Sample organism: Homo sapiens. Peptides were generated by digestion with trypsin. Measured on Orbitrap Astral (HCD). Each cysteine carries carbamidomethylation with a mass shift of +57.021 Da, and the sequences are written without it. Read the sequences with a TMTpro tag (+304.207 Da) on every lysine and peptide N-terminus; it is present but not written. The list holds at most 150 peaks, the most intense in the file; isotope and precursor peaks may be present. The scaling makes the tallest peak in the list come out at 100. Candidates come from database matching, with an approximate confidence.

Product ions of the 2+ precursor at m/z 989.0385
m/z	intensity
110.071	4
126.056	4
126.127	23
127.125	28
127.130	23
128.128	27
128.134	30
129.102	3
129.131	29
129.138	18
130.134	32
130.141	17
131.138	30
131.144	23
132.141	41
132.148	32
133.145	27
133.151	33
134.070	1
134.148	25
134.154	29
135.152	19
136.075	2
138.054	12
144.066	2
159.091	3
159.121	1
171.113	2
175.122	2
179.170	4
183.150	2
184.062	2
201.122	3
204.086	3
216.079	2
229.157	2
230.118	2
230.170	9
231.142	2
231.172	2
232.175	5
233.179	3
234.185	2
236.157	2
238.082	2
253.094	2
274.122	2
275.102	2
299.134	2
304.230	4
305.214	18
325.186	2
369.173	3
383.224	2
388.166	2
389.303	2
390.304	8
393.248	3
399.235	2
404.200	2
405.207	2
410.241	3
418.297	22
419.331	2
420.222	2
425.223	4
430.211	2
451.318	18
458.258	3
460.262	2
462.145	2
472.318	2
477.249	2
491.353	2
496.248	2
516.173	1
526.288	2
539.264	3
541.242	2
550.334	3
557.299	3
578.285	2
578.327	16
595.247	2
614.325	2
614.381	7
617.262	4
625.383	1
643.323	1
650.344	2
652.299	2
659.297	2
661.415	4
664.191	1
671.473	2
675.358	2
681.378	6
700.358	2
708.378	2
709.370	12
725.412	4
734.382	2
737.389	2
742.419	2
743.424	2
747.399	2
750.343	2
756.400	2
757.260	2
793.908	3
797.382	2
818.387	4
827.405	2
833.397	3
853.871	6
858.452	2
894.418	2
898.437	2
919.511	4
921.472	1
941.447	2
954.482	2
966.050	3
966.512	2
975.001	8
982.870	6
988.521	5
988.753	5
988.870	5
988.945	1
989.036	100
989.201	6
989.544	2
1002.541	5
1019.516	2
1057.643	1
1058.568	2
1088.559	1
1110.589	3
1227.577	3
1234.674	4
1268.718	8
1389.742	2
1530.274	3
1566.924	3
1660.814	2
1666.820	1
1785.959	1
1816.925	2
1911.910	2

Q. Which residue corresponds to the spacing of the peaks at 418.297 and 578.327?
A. With a residue mass of 160.031, cysteine (C) with carbamidomethylation matches the gap of 160.030.

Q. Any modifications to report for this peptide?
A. No.

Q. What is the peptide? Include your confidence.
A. ICMPLTVDEYK, 99%

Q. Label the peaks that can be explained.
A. 451.318 -> y1, 614.381 -> y2, 743.424 -> y3, 858.452 -> y4, 1058.568 -> y6, 1268.718 -> y8, 418.297 -> b1, 578.327 -> b2, 709.370 -> b3, 919.511 -> b5, 725.412 -> y3-H2O, 1002.541 -> b6-H2O, 390.304 -> a1, 550.334 -> a2, 681.378 -> a3, 989.036 -> prec^2+, 526.288 -> PLTVD internal, 136.075 -> immonium Y, 305.214 -> whole tag, 126.127 -> tag reporter, 127.125 -> tag reporter, 127.130 -> tag reporter, 128.128 -> tag reporter, 128.134 -> tag reporter, 129.131 -> tag reporter, 129.138 -> tag reporter, 130.134 -> tag reporter, 130.141 -> tag reporter, 131.138 -> tag reporter, 131.144 -> tag reporter, 132.141 -> tag reporter, 132.148 -> tag reporter, 133.145 -> tag reporter, 133.151 -> tag reporter, 134.148 -> tag reporter, 134.154 -> tag reporter, 135.152 -> tag reporter, 989.544 -> prec^2+ isotope

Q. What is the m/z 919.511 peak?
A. The peak at m/z 919.511 belongs to b5, i.e. the first 5 residues (ICMPL), charge 1+.

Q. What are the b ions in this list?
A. b1, b2, b3 and b5.

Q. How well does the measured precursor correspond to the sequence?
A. The error is +0.8 ppm, given a calculated m/z of 989.0377.

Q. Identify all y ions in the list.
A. y1, y2, y3, y4, y6 and y8.